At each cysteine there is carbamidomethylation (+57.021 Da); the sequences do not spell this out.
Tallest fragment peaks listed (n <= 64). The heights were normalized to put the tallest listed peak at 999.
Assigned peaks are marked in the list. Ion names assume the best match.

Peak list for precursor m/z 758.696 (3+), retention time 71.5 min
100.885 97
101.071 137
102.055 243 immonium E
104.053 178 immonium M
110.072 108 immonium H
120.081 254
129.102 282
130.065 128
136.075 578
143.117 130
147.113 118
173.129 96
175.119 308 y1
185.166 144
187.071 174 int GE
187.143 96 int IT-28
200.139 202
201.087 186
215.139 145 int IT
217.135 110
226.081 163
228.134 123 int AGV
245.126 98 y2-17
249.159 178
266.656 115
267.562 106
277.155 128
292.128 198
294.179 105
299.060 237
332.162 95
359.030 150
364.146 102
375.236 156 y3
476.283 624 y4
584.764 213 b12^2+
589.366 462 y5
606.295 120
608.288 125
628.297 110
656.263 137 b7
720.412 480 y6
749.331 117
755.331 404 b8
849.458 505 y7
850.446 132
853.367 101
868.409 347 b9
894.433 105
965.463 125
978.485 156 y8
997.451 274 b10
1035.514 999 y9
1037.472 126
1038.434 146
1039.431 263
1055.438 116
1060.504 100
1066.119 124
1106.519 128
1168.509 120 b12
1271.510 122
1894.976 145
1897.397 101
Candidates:
1. SSTDHAGVIENGAGEEMITISR, 99%
Elemental formula: C92H152N28O37S
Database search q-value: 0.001
Protein: Nuclear pore complex protein Nup205 (AXG93_977s1120, A0A176WBF7)
Location: 736-757
Measured neutral mass: 2273.066 Da
Residues whose order the peaks leave open: S1-G7, N11-G12, I20-S21

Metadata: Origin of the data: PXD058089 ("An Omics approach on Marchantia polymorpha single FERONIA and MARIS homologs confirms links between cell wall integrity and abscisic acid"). Organism(s): Marchantia polymorpha. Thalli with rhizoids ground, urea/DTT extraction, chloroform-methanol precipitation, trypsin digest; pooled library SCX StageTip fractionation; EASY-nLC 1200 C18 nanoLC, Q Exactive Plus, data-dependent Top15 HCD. Recorded for this sample: run type: fraction series; material: thallus with rhizoids; pooled conditions: Tak-1, Tak-2, Mpfer-1, Mpmri-1; extract: strong cation exchange fractionation; fraction: SCX fraction 6. Proteins were cut into peptides with trypsin. Peptides were fragmented with HCD and the spectra were recorded on Q Exactive Plus.